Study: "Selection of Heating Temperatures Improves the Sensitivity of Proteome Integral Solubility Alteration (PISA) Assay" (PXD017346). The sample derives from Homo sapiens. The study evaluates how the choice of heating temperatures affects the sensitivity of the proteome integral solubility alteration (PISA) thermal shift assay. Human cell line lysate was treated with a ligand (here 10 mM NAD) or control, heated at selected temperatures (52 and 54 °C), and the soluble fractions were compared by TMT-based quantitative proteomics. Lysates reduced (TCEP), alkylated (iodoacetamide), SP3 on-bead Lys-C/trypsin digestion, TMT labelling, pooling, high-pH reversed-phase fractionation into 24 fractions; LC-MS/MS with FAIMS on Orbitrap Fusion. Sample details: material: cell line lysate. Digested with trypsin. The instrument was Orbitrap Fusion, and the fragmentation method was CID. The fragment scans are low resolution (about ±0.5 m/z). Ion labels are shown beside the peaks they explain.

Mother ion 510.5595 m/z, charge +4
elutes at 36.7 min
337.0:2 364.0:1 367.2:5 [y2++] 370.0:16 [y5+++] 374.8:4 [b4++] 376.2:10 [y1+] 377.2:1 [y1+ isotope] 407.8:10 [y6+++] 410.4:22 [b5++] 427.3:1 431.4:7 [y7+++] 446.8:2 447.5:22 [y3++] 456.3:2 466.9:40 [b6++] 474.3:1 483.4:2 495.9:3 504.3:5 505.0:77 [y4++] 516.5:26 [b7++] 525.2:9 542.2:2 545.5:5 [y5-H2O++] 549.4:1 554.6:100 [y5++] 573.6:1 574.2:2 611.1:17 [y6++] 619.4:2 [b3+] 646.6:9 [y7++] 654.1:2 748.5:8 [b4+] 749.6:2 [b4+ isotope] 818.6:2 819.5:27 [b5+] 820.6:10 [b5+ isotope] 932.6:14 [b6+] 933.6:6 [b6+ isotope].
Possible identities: {"(+229.16)-LLYEALVDC(+57.02)K(+229.16)K(+229.16)": "99%"}
Calculated mass: 2038.2105 Da | Share of listed intensity explained: 92% | Bond coverage: 8 of 10 | Source protein: Eukaryotic translation initiation factor 3 subunit M (EIF3M, Q7L2H7) | Species: Homo sapiens | Measured neutral mass: 2038.209 Da | Order not fixed by the main ion series: L1-Y3